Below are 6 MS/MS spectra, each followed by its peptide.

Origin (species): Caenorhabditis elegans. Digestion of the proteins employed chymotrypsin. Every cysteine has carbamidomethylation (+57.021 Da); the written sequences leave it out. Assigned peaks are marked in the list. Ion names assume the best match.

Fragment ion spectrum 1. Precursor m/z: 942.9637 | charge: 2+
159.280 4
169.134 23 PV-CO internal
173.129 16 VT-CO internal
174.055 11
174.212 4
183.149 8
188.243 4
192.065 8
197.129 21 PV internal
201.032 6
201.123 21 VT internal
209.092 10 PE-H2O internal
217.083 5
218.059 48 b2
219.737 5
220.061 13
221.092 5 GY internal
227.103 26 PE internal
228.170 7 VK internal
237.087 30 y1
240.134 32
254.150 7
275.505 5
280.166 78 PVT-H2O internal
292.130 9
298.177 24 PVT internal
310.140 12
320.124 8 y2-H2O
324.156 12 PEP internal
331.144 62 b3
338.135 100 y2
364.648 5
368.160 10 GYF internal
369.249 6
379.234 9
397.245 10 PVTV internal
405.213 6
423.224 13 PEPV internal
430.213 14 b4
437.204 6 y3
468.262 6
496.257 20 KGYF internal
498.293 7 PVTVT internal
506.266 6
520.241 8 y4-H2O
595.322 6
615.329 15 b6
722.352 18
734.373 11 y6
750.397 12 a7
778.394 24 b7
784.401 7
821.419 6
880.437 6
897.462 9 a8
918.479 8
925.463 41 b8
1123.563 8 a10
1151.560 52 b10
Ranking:
- GCLVKGYFPEPVTVTW[Dioxidation] (prob. 0.90)
Precursor error: +0.0 ppm

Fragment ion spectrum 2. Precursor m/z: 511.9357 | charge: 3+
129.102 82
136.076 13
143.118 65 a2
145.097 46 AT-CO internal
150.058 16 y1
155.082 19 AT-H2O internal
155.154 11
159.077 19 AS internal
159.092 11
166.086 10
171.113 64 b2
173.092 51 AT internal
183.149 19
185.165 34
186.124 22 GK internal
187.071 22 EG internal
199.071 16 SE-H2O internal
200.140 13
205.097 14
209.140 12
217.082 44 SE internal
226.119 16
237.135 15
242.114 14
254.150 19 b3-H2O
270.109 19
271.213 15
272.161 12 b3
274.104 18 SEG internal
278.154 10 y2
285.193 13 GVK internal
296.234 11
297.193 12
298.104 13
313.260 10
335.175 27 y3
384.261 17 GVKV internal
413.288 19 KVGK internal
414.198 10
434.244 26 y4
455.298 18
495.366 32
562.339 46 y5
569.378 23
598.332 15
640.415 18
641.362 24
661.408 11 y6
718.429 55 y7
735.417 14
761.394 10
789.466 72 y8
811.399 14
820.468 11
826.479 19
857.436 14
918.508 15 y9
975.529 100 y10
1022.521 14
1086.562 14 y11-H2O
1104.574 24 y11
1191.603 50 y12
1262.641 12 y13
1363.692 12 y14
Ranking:
- VATASEGEAGVKVGKM (prob. 0.99)
Precursor error: -1.0 ppm | Source protein: Uncharacterized protein (CELE_T21B10.4, Q22625)

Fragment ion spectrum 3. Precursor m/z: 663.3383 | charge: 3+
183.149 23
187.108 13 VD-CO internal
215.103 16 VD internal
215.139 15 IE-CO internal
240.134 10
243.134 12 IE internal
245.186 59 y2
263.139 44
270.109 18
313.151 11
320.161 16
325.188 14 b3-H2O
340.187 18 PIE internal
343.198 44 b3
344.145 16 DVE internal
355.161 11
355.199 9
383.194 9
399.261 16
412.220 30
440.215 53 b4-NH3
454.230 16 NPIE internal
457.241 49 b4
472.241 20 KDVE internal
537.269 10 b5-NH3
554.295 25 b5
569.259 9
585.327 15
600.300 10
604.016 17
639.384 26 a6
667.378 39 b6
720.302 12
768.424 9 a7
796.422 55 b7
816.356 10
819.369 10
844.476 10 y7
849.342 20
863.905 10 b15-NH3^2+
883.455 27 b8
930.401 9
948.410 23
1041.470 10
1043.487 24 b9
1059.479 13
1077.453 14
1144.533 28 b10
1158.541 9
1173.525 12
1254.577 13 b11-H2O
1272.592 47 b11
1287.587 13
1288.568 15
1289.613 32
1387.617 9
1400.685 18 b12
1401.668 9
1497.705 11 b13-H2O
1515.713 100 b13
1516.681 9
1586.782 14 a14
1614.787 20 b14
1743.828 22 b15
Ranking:
- KVDNPIESCTQKDVELL (prob. 0.99)
Precursor error: -0.1 ppm | Source protein: Aspartate--tRNA ligase, cytoplasmic (dars-1, Q03577)

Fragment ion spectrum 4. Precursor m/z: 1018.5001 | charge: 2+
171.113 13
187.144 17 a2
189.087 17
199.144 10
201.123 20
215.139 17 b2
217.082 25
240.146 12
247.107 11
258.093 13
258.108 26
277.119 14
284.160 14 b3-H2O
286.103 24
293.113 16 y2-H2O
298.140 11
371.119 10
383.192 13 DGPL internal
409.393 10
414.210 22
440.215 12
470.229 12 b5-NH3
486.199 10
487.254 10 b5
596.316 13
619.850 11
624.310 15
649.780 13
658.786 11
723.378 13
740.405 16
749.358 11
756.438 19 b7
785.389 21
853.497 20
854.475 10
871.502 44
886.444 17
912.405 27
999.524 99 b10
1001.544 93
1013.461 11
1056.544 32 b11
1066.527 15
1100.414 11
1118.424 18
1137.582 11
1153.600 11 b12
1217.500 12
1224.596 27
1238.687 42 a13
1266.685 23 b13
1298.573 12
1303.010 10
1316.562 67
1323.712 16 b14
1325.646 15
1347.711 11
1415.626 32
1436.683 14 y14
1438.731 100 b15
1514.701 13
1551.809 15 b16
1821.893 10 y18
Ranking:
- ITSANIRGADGPLGDLSSEY (prob. 0.99)
Precursor error: -0.1 ppm | Source protein: Mitochondrial Ribosomal Protein, Small (mrps-22, Q9U3Q0)

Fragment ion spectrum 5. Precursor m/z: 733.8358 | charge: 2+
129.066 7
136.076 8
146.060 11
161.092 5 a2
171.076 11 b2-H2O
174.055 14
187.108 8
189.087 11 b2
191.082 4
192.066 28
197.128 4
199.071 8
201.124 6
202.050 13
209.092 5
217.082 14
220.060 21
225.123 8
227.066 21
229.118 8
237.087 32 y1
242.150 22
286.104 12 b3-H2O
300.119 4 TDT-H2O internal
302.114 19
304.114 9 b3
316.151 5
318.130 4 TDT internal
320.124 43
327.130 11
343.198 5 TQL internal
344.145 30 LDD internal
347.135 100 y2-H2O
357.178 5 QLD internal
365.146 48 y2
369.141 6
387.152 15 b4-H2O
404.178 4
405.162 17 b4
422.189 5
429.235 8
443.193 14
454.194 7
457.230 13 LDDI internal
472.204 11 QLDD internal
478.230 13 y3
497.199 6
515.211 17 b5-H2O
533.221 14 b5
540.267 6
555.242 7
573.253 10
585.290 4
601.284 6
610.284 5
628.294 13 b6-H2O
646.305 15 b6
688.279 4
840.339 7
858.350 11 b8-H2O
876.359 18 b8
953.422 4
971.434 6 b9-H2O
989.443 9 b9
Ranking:
- STDTQLDDIIQW[Dioxidation] (prob. 0.90)
Precursor error: -0.2 ppm | Source protein: Lupus La protein (ssb-1, O01806)

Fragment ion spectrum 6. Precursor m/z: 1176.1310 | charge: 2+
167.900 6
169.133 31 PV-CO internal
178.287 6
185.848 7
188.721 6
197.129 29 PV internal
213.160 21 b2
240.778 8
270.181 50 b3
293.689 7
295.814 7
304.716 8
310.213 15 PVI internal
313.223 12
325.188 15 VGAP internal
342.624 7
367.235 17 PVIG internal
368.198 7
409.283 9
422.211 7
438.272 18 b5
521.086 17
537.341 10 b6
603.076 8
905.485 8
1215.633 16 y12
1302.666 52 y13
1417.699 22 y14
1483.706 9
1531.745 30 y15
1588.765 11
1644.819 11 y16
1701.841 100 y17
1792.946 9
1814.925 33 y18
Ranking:
- LVGAPVIGLNDSGGARIQEGVESL (prob. 0.90)
Precursor error: -0.8 ppm | Source protein: Propionyl-CoA carboxylase beta chain, mitochondrial (pccb-1, Q20676)